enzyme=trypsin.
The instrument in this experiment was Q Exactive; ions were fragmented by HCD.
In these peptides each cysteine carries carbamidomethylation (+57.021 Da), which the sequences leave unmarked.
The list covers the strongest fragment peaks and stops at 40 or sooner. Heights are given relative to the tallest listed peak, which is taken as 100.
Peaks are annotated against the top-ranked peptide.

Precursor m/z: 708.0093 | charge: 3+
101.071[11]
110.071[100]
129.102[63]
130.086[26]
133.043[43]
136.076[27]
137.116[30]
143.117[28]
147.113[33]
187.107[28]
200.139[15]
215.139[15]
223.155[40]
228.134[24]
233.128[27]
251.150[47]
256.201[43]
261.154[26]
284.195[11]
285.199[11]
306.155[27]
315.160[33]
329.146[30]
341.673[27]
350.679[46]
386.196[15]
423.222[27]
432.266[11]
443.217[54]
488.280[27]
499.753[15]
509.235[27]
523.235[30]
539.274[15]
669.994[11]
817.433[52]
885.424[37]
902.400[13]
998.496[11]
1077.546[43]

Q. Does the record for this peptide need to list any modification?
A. No modification to report.

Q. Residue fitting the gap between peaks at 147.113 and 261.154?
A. The residue mass of asparagine (N) is 114.043, which matches the gap of 114.041.

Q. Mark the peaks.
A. {"110.071": "imm. H", "129.102": "y1-H2O", "130.086": "y1-NH3", "133.043": "imm. C(cam)", "136.076": "imm. Y", "147.113": "y1", "200.139": "internal IN-CO", "223.155": "a2", "228.134": "internal IN", "251.150": "b2", "261.154": "y2", "306.155": "b6-H2O 2+", "315.160": "b6 2+", "341.673": "b7-H2O 2+", "350.679": "b7 2+", "386.196": "b8 2+", "443.217": "b9 2+", "488.280": "y4", "523.235": "b10 2+", "539.274": "y9 2+", "817.433": "y7", "885.424": "b9", "1077.546": "y9"}

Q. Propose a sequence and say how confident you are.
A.
1. HLGPHSAANCPYSEINLNK (0.99)

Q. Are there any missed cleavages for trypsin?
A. The peptide contains none.

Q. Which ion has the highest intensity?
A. The ion observed at m/z 110.071 is imm. H. It represents the immonium ion of histidine.

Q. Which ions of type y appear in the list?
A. y1, y2, y4, y7 and y9.